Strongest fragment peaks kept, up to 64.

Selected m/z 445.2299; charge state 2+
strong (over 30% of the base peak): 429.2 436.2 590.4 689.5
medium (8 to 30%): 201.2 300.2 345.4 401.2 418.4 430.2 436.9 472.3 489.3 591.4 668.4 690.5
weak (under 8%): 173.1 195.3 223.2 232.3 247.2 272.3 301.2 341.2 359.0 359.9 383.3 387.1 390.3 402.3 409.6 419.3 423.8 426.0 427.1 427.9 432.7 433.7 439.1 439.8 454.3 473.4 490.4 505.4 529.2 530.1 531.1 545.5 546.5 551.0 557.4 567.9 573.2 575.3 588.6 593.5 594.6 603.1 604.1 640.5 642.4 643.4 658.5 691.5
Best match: AEVTAWGR (99%)
Modified residues: none
Molecular formula: C39H60N12O12
Monoisotopic mass: 888.4454 Da
Explained intensity: 54%
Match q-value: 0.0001
Measured neutral mass: 888.445 Da
Labelled peaks: 689.5: y_6; 590.4: y_5; 436.2: precursor-H2O^2+; 690.5: y_6 M+1; 418.4: y_3; 489.3: y_4; 472.3: b_5; 201.2: b_2; 591.4: y_5 M+1; 300.2: b_3; 401.2: b_4; 345.4: y_6^2+; 658.5: b_6; 454.3: b_5-H2O; 490.4: y_4 M+1; 419.3: y_3 M+1; 232.3: y_2; 473.4: b_5 M+1; 402.3: b_4 M+1; 383.3: b_4-H2O; 272.3: a_3

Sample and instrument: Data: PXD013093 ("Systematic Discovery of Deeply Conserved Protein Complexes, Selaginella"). The biological material was derived from Selaginella moellendorffii. Experimental condition: run type: fraction series; material: green tissue; extract: native protein extract, size exclusion chromatography; fraction: SEC fraction 26. Proteolytic enzyme: trypsin. Run on Orbitrap Fusion Lumos. Fragment masses are of low resolution, good to about 0.5 m/z.